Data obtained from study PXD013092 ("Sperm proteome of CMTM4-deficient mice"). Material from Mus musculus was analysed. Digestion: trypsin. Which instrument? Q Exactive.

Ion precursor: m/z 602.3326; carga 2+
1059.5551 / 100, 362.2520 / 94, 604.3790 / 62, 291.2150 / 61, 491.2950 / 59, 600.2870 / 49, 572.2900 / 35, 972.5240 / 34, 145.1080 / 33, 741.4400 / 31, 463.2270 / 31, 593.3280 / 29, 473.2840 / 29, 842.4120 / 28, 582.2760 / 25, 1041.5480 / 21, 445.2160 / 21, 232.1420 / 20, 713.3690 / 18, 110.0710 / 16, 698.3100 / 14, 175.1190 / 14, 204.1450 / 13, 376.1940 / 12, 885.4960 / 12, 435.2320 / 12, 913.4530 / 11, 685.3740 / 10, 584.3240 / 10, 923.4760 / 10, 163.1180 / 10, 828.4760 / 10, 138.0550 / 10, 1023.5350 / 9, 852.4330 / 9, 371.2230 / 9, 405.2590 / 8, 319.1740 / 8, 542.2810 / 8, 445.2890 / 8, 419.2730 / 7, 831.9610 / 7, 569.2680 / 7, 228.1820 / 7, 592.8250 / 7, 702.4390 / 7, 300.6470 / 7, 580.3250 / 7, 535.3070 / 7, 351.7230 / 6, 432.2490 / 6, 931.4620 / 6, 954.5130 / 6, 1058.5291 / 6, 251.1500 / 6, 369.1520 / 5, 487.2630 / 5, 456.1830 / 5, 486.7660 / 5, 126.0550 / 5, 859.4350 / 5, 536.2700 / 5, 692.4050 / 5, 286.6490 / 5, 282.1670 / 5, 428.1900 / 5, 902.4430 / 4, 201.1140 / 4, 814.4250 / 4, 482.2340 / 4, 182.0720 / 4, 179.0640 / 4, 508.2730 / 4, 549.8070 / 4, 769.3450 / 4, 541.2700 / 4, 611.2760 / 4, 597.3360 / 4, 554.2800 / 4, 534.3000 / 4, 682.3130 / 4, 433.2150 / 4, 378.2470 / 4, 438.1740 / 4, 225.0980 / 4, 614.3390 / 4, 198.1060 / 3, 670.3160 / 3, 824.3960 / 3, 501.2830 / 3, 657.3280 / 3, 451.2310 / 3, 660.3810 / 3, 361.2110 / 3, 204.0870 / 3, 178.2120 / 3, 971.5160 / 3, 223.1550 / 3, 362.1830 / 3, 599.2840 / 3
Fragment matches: 291.2150 is y1; 362.2520 is y2; 491.2950 is y3; 604.3790 is y4; 741.4400 is y5; 371.2230 is y5++; 828.4760 is y6; 885.4960 is y7; 972.5240 is y8; 486.7660 is y8++; 232.1420 is b1; 319.1740 is b2; 376.1940 is b3; 463.2270 is b4; 600.2870 is b5; 300.6470 is b5++; 713.3690 is b6; 842.4120 is b7; 913.4530 is b8; 473.2840 is y3-H2O; 954.5130 is y8-H2O; 445.2160 is b4-H2O; 582.2760 is b5-H2O; 824.3960 is b7-H2O; 204.1450 is a1; 435.2320 is a4; 572.2900 is a5; 685.3740 is a6; 593.3280 is parent-H2O++; 223.1550 is HL-CO internal; 225.0980 is SH internal; 251.1500 is HL internal; 369.1520 is SGSH internal; 451.2310 is HLEA internal; 110.0710 is immonium H; 145.1080 is tag ion; 487.2630 is y8++ M+1
Best match: (+144.10)-SSGSHLEAK(+144.10)
Conf.: 99%
Modifications: an iTRAQ 4-plex tag on the N-terminus and an iTRAQ 4-plex tag on K9
Error: +0.6 ppm
Cleavages seen: 8 of 8
From protein: Voltage-gated monoatomic cation channel TMEM109 (Tmem109, Q3UBX0)
Location: 207-215
Measured neutral mass: 1202.651 Da
Order not fixed by the main ion series: none